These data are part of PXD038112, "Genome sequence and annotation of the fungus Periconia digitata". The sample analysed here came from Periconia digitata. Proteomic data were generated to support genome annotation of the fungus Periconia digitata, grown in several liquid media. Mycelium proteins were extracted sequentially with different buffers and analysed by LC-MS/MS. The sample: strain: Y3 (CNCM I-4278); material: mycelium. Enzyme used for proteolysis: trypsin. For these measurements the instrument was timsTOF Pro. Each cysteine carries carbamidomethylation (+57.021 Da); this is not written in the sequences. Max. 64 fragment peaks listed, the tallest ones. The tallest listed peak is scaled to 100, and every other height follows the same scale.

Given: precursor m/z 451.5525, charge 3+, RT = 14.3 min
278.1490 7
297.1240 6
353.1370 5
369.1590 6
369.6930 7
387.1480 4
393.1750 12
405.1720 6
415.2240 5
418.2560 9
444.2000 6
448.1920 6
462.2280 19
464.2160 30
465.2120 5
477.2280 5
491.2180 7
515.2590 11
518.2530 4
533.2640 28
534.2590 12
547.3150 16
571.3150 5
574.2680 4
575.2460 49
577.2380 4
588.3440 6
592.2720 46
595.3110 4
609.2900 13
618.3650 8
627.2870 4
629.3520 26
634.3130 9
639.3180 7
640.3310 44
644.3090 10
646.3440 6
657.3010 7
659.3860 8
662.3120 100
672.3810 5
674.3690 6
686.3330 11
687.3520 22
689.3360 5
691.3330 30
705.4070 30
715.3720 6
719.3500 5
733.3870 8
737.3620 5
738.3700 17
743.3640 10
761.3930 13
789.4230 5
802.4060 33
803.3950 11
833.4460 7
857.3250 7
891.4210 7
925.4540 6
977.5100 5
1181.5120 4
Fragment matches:
  662.3120 b6
  575.2460 y5-NH3
  592.2720 y5
  464.2160 y4
  691.3330 y6
  533.2640 b5
  462.2280 b4
  761.3930 b7
  393.1750 y3
  515.2590 b5-H2O
  644.3090 b6-H2O
  743.3640 b7-H2O
  634.3130 a6
  891.4210 y8
  278.1490 y2
  405.1720 internal-FADA
  574.2680 y5-H2O
  387.1480 internal-ADAE
Top candidate: KFADAEVQADMK (firm, 99%)
PTMs: none
Formula: C58H93N15O20S
Bond coverage: 7 of 11
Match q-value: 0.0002
Organism: Periconia digitata